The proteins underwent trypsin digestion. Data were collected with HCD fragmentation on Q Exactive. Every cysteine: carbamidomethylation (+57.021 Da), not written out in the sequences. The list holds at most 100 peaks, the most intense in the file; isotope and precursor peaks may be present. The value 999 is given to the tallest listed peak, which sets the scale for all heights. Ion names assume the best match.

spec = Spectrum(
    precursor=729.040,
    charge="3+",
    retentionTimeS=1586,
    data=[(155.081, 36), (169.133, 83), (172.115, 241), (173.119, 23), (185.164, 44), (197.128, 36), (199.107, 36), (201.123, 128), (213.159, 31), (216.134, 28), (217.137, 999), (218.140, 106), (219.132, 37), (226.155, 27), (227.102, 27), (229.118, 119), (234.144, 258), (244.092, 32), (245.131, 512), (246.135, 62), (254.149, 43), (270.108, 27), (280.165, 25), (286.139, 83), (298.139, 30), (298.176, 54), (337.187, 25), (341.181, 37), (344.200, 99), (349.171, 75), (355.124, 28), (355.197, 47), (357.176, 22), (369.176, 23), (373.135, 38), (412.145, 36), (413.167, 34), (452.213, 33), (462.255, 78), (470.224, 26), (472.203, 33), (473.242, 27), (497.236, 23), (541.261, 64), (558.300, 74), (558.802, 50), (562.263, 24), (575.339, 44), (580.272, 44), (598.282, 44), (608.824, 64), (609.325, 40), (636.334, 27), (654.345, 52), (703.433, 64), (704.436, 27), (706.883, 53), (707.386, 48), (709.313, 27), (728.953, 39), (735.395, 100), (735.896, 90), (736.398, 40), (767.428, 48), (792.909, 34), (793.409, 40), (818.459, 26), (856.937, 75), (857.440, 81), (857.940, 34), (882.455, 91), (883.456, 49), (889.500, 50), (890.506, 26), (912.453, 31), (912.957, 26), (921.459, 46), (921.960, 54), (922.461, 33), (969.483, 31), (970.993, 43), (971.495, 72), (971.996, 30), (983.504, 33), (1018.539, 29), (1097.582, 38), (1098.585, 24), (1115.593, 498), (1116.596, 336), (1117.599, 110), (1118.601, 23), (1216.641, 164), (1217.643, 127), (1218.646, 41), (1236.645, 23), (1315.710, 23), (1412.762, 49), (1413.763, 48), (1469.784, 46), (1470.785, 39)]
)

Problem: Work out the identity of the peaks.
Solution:
int. GP 155.081
int. PV-CO 169.133
int. IV-CO 185.164
int. PV 197.128
int. TP 199.107
int. VT 201.123
int. IV 213.159
y2-H2O 216.134
a2 217.137
a2+i 218.140
int. PE 227.102
int. VE 229.118
y2 234.144
int. GAN(deam) 244.092
b2 245.131
b2+i 246.135
int. GPV 254.149
int. N(deam)GP 270.108
int. PVT-H2O 280.165
int. VEG 286.139
int. PEA 298.139
int. PVT 298.176
b3 344.200
y3 349.171
int. GPVT 355.197
int. VEGA 357.176
int. N(deam)GPV 369.176
int. EGAN(deam) 373.135
int. PEAD 413.167
y4 462.255
b4 473.242
int. PEADK 541.261
y10^2 558.300
y10^2+i 558.802
y5 575.339
y11^2 608.824
y11^2+i 609.325
int. PEADKI 654.345
y6 703.433
y6+i 704.436
y13^2 706.883
y13^2+i 707.386
y14^2 735.395
y14^2+i 735.896
y14^2+2i 736.398
y15^2 792.909
y15^2+i 793.409
y7 818.459
y17^2 856.937
y17^2+i 857.440
y17^2+2i 857.940
y8 889.500
y8+i 890.506
y18-H2O^2 912.453
y18-H2O^2+i 912.957
y18^2 921.459
y18^2+i 921.960
y18^2+2i 922.461
y19^2 970.993
y19^2+i 971.495
y19^2+2i 971.996
y9 1018.539
y10-H2O 1097.582
y10-H2O+i 1098.585
y10 1115.593
y10+i 1116.596
y10+2i 1117.599
y10+3i 1118.601
y11 1216.641
y11+i 1217.643
y11+2i 1218.646
y12 1315.710
y13 1412.762
y13+i 1413.763
y14 1469.784
y14+i 1470.785

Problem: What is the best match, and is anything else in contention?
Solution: MIVEGAN(deam)GPVTPEADKILDSK (prob. 99%)

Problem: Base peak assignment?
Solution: For m/z 217.137, the assignment is a2: the first 2 residues (MI), charge 1+, minus CO.

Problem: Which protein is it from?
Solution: Glutamate dehydrogenase (COPRO5265_0158, B5Y6Y1, Coprothermobacter proteolyticus), residues 312 to 332.

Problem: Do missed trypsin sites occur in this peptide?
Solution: Count: 1. Location: after K16.